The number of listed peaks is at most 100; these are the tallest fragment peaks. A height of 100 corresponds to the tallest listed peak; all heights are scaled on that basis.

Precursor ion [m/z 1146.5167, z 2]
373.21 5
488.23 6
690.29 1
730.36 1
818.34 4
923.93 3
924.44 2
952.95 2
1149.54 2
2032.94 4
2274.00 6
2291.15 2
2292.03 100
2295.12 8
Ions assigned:
373.21 y(3)
488.23 y(4)
730.36 y(6)
923.93 y(16)^2
2032.94 y(18)
690.29 b(6)
818.34 b(7)
2292.03 precursor
Leading candidate: VC[Carbamidomethyl]EGPFQSQEGTIEEIDPEK [strong]
Calculated mass: 2291.0264 Da | Share of listed intensity explained: 85% | Bonds covered: 7 of 19 | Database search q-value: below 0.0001 | Source protein: Transcription termination/antitermination protein NusG (nusG, B2UQY7) | Position in protein: 144-163 | Taxon: Akkermansia muciniphila | Observed mass: 2291.019 Da | Order not fixed by the main ion series: V1-C2, E3-G4, P5-F6, S8-E14, E15-I16, P18-K20

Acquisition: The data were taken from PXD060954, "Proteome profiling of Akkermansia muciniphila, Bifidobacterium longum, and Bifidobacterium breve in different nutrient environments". In terms of species, the sample is from Akkermansia muciniphila ATCC BAA-835. Protease used: trypsin. Source instrument: timsTOF Pro.